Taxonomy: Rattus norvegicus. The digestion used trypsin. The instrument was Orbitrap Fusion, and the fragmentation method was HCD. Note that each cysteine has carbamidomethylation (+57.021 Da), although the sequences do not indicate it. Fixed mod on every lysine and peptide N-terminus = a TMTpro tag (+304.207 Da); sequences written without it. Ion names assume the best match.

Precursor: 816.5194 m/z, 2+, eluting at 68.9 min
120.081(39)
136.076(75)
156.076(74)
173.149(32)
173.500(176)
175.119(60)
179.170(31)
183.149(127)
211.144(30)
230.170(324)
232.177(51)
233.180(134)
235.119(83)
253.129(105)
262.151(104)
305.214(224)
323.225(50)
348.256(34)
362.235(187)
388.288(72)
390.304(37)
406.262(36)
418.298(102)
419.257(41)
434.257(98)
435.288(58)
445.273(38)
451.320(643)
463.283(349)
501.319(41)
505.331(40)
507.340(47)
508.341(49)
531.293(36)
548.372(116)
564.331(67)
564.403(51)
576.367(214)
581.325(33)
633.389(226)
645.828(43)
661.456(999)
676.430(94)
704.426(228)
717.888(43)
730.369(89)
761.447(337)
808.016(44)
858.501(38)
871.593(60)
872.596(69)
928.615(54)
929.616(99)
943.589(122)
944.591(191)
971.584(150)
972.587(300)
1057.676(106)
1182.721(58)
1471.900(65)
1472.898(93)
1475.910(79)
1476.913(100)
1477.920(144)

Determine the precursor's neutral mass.
Neutral mass: 1631.024 Da; formula: (m/z − 1.00728) × 2.

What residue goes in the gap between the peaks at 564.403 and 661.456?
Here the gap is 97.053, a match for proline (P) with its residue mass of 97.053.

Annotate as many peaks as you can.
internal PI-CO at 183.149, internal PI at 211.144, cleaved tag at 305.214, b1+ at 362.235, a2+ at 435.288, b2-H2O+ at 445.273, y1+ at 451.320, b2+ at 463.283, a3+ at 548.372, y2+ at 564.403, b3+ at 576.367, b4+ at 633.389, y3+ at 661.456, a5+ at 676.430, b5+ at 704.426, b6+ at 761.447, b7+ at 858.501, y5+ at 871.593, y6+ at 928.615, a8+ at 943.589, b8+ at 971.584

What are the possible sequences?
- GTIGAGPIPIK: firm, 99%

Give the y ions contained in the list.
y1, y2, y3, y5 and y6.

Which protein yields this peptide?
MTSS I-BAR domain containing 1 (Mtss1, A0ABK0LKU5), residues 673 to 683; number of other genes with the same peptide: 1.

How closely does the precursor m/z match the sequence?
m/z (calc) = 816.5206; error = -1.5 ppm.